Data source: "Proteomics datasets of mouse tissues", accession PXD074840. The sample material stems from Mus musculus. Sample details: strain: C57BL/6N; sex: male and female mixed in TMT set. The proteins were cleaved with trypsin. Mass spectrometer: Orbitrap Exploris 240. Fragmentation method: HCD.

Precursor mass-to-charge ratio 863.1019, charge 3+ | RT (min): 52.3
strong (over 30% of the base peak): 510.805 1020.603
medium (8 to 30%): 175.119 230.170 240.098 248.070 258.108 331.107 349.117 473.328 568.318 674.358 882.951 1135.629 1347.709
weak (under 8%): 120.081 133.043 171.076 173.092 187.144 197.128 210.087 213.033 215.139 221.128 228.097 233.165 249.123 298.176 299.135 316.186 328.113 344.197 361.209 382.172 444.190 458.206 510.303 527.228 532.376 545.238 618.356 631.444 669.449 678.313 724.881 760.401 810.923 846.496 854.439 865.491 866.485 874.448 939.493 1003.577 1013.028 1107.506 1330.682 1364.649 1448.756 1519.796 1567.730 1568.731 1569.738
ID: SC[+57.0215]TLTFLGSTATPDDPYEVK[+229.1629]R - firm
Mods: carbamidomethylation on C2 and a TMT 6/10/11-plex tag on K20
Chemical formula: C110[13C]4H180N27[15N]O38S
Calculated mass: 2586.2839 Da
Precursor mass error: +0.0 ppm
From protein: N-acyl-aromatic-L-amino acid amidohydrolase (carboxylate-forming) (Acy3, Q91XE4)
Species: Mus musculus
Order taken from the database: S1-C2, L4-T5, P13-D14, P16-E18
Assigned peaks: F immonium (120.081), C(cam) immonium (133.043), internal-TA (173.092), y1 (175.119), internal-TL-CO (187.144), internal-TL-H2O (197.128), internal-TL (215.139), internal-TF-CO (221.128), cleaved tag (230.170), b2 (248.070), internal-TF (249.123), internal-TLT-H2O (298.176), internal-TLT (316.186), internal-PDD (328.113), b3-H2O (331.107), b3 (349.117), b4-H2O (444.190), y6²⁺ (510.805), y2 (532.376), b5-H2O (545.238), y7²⁺ (568.318), y3 (631.444), y9²⁺ (674.358), y10²⁺ (724.881), y11²⁺ (760.401), y12²⁺ (810.923), internal-PYEVK[+229.1629] (846.496), y13²⁺ (854.439), y14²⁺ (882.951), y15²⁺ (939.493), y6-NH3 (1003.577), y16²⁺ (1013.028), y6 (1020.603), y7 (1135.629), y9-NH3 (1330.682), y9 (1347.709), y10 (1448.756), y11 (1519.796)